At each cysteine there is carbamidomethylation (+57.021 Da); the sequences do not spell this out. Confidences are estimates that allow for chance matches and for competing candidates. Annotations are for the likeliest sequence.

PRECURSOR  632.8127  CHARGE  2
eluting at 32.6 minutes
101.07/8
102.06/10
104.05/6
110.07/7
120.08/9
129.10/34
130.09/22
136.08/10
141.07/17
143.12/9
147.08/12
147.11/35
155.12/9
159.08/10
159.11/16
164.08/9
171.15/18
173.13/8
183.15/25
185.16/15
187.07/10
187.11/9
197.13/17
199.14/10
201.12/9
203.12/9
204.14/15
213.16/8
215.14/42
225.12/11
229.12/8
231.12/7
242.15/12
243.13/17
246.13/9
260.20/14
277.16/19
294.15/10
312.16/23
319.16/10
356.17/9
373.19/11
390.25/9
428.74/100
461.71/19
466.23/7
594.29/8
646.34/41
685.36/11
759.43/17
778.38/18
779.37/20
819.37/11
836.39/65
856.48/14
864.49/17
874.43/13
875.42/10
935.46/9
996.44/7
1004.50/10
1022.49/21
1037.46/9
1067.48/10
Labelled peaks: 147.11 y1 +K; 204.14 y2 +G; 319.16 y3 +N(+0.98); 466.23 y4 +F; 594.29 y5 +Q; 779.37 y7 +GQ; 836.39 y8 +G; 935.46 y9 +V; 1022.49 y10 +S; 243.13 b2 +EL; 129.10 y1-H2O; 130.09 y1-NH3; 187.11 y2-NH3; 819.37 y8-NH3; 225.12 b2-H2O; 312.16 b3-H2O; 102.06 a1; 215.14 a2; 101.07 Q immonium; 120.08 F immonium
Assignment: ELSVGGQQFN(+0.98)GK
Match probability: 99%
Close rivals: none
PTMs: deamidation on N10 | Elemental formula: C54H85N15O20 | Calculated mass: 1263.6095 Da | Precursor error: +1.0 ppm | Share of listed intensity explained: 38% | Source protein: Double-stranded RNA-binding protein Staufen homolog 1 (STAU1, O95793) | Species: Homo sapiens

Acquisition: The origin of the sample is Homo sapiens. The sample: method: Q Exactive, LC-MS/MS. Tandem mass spectra were obtained by HCD.